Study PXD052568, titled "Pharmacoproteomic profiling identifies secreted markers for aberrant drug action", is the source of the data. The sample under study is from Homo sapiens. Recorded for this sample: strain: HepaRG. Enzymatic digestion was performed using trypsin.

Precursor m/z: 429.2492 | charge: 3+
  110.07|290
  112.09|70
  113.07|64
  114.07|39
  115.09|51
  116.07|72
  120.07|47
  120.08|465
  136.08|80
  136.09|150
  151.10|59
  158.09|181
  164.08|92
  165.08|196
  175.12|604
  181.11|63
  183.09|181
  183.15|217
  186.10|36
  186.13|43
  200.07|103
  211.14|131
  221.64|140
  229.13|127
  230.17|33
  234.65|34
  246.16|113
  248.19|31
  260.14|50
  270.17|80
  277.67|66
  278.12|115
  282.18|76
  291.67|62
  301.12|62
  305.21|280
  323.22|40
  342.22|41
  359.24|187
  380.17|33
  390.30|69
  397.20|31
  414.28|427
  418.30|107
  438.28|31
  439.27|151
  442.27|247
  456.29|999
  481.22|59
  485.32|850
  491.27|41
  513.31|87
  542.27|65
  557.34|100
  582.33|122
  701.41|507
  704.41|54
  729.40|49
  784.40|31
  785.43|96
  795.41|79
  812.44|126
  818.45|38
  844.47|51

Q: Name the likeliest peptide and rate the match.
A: (tmtpro)-YNFTPLAR
Probability correct: 90%

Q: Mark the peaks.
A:
y1 175.12
y2 246.16
y3 359.24
y4 456.29
y5 557.34
y6 704.41
y7 818.45
y1-NH3 158.09
y2-NH3 229.13
y3-NH3 342.22
y4-H2O 438.28
y4-NH3 439.27
y5-H2O++ 270.17
internal PL-CO 183.15
internal PL 211.14
internal PLA 282.18
imm R-NH3 112.09
imm F 120.08
imm Y 136.08
cleaved tag 305.21

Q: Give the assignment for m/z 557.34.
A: That peak, m/z 557.34, is y5: the last 5 residues (TPLAR), charge 1+.